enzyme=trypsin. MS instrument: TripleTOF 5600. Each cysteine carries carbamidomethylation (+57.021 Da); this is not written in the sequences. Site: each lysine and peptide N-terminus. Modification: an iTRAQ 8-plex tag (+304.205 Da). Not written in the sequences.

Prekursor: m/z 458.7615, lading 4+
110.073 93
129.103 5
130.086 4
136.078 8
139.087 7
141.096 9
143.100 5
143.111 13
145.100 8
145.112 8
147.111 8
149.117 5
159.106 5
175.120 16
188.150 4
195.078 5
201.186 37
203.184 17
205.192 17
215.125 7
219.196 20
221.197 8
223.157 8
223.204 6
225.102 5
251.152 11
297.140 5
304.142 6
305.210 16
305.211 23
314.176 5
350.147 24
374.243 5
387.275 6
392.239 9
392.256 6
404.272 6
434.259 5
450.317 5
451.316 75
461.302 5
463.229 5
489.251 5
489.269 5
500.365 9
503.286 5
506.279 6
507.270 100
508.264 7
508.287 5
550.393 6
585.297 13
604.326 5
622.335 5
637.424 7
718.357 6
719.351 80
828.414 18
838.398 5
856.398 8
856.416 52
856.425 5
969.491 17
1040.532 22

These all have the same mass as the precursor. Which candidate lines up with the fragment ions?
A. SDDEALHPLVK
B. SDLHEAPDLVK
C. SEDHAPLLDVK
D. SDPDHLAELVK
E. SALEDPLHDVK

SDPDHLAELVK, listed as D. How many b and y ions match? 5 for A, 5 for B, 3 for C, 10 for D and 3 for E.

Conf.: confident
Marked peaks: 507.270 b(2); 110.073 imm. H; 719.351 b(4); 451.316 y(1); 856.416 b(5); 350.147 int PDH; 305.211 tag ion; 1040.532 b(7); 828.414 a(5); 969.491 b(6); 585.297 b(8)²⁺; 251.152 int HL; 392.239 b(1); 223.157 int HL-CO; 550.393 y(2); 838.398 b(5)-H2O; 604.326 b(3); 489.269 b(2)-H2O; 463.229 int PDHL